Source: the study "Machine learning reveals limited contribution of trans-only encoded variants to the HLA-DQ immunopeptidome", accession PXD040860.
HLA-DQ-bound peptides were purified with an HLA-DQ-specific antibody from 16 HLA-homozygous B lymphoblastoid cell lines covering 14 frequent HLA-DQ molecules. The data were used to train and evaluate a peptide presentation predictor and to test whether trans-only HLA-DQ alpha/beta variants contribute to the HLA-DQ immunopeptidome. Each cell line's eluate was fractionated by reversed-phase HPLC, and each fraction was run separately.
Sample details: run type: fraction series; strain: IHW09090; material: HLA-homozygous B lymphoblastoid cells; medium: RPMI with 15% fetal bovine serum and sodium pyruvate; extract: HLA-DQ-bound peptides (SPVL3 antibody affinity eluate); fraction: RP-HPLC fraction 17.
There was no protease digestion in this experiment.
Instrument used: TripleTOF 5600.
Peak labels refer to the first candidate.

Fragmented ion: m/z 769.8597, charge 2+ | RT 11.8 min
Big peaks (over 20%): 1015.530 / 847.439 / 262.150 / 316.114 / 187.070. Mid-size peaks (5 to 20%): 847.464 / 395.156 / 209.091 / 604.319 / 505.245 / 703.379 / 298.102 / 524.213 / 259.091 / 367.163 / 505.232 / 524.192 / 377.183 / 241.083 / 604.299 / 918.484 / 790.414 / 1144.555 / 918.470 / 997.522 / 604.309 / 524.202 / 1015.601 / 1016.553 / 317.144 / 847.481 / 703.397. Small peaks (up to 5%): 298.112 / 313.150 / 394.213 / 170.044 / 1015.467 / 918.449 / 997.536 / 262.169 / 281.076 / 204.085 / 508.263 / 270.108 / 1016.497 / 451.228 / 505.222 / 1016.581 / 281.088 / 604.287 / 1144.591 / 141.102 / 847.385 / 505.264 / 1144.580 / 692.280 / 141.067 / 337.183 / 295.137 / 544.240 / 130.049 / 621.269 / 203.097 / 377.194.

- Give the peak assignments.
  - y2, 262.150
- y3, 377.183
- y4, 505.232
- y5, 604.309
- y6, 703.379
- y7, 790.414
- y8, 847.439
- y9, 918.470
- y10, 1015.530
- y10++, 508.263
- y11, 1144.555
- b2, 209.091
- b4, 395.156
- b5, 524.202
- b7, 692.280
- y9-NH3++, 451.228
- y10-H2O, 997.522
- a4, 367.163
- int. PAGS, 313.150
- int. GEE, 316.114

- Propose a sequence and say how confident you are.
  [Gln->pyro-Glu]-QPGEEPAGSVVQDSR
Confidence in the match: 0.99

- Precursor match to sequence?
  The calculated m/z equals 769.8577; accordingly, the error equals +2.6 ppm.

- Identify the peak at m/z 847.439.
  m/z 847.439 is due to y8, that is, the last 8 residues (GSVVQDSR), charge 1+.

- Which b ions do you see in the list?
  b2, b4, b5 and b7.

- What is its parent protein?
  Ubiquitin carboxyl-terminal hydrolase isozyme L5 (UCHL5, Q9Y5K5), residues 59 to 73.